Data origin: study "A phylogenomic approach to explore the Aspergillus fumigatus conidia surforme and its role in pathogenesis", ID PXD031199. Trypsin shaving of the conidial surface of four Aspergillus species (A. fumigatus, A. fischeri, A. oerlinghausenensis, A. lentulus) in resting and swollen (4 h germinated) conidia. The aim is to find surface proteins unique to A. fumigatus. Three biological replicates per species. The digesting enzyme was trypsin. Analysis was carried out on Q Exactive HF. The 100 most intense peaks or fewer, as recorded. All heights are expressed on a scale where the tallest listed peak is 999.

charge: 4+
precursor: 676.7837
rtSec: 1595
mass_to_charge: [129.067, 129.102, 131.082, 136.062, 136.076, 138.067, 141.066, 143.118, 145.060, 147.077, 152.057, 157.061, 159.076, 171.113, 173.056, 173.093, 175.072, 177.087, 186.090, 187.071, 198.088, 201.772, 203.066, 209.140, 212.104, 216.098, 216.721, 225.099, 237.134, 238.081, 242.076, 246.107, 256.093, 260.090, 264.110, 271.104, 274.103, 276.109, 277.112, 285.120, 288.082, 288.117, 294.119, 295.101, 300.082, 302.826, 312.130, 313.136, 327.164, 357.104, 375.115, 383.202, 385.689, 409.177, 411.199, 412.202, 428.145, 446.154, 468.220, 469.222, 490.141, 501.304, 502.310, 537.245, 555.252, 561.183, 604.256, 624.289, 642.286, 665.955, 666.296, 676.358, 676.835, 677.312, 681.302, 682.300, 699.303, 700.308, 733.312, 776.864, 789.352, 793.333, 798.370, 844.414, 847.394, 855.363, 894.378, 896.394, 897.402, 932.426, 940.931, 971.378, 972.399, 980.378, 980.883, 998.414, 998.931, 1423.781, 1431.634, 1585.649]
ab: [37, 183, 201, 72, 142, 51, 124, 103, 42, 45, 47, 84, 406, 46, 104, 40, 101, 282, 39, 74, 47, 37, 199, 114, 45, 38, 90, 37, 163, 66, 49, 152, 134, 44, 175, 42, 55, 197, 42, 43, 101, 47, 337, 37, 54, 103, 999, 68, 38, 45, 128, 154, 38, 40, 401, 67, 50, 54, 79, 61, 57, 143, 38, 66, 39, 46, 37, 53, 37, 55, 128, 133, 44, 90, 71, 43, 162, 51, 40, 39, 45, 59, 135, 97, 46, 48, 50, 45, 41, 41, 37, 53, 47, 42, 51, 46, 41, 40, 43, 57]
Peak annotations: 177.087 (y2), 175.072 (b2), 312.130 (b3), 411.199 (b4), 468.220 (b5), 555.252 (b6), 642.286 (b7), 699.303 (b8), 798.370 (b9), 789.352 (b16^2), 940.931 (b19^2), 998.414 (b20^2), 665.955 (b20^3), 733.312 (b22^3), 159.076 (y2-H2O), 246.107 (y3-H2O), 157.061 (b2-H2O), 294.119 (b3-H2O), 537.245 (b6-H2O), 681.302 (b8-H2O), 1431.634 (b15-NH3), 896.394 (b18-H2O^2), 147.077 (a2), 383.202 (a4), 129.067 (internal AG), 145.060 (internal GS), 173.056 (internal DG), 173.093 (internal TA), 187.071 (internal AD), 203.066 (internal DS), 209.140 (internal HV-CO), 225.099 (internal SH), 237.134 (internal HV), 242.076 (internal SDG-H2O), 256.093 (internal ADS-H2O), 260.090 (internal SDG), 274.103 (internal ADS), 288.082 (internal DGD), 288.117 (internal TAD), 375.115 (internal DSDG), 313.136 (b3 13C), 412.202 (b4 13C), 682.300 (b8-H2O 13C), 700.308 (b8 13C)
Candidate peptides:
1. SSHVGSSGVNAGHRDEMTADSDGDASAS 90%
Chemical formula: C103H162N36O48S
Monoisotopic mass: 2703.1063 Da
Observed mass: 2703.106 Da
Order taken from the database: N10-E16, M17-A19, S21-D22, G23-S26, A27-S28